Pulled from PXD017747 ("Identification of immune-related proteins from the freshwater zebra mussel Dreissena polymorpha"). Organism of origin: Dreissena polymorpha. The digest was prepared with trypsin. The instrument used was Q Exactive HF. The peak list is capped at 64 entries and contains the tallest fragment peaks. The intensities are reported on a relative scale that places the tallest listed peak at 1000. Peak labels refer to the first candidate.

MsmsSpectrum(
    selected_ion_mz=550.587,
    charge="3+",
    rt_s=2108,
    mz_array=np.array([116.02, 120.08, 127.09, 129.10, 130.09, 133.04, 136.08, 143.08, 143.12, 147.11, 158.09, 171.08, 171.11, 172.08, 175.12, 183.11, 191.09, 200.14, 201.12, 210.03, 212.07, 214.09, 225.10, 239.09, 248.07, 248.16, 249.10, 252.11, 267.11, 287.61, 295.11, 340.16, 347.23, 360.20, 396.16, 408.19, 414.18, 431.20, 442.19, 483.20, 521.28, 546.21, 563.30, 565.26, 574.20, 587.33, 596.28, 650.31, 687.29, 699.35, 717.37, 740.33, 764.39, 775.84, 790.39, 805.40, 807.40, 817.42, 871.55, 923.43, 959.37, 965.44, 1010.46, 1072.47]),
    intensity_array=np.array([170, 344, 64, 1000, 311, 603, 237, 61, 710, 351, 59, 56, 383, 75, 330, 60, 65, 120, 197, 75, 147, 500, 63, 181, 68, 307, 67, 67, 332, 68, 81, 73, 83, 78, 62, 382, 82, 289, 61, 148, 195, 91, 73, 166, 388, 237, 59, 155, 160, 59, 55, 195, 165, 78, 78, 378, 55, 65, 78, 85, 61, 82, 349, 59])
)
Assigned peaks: 147.11 -> y1, 248.16 -> y2, 408.19 -> y3, 521.28 -> y4, 650.31 -> y5, 923.43 -> y7, 1010.46 -> y8, 740.33 -> y12(2+), 775.84 -> y13(2+), 171.11 -> b2, 129.10 -> y1-H2O, 130.09 -> y1-NH3, 565.26 -> y9-H2O(2+), 143.12 -> a2, 133.04 -> imm C(cam)
First choice: VASMNHSC[+57.0215]IELC[+57.0215]TK (0.99)
Modified residues: carbamidomethylation on C8 and carbamidomethylation on C12
Elemental formula: C66H112N20O23S3
Calculated mass: 1648.7371 Da
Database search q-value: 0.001
From protein: Uncharacterized protein (DPMN_159604, A0A9D4IQV8)
Residues whose order the peaks leave open: S3-H6, C8-I9
Apparently also in the isolation window: HEFC[+57.0215]LC[+57.0215]GGQSETVK, 3+, precursor 551.24. Ions: 267.11 -> b2, 347.23 -> y3, 414.18 -> b3, 563.30 -> y5, 687.29 -> b5, 805.40 -> y8, 965.44 -> y9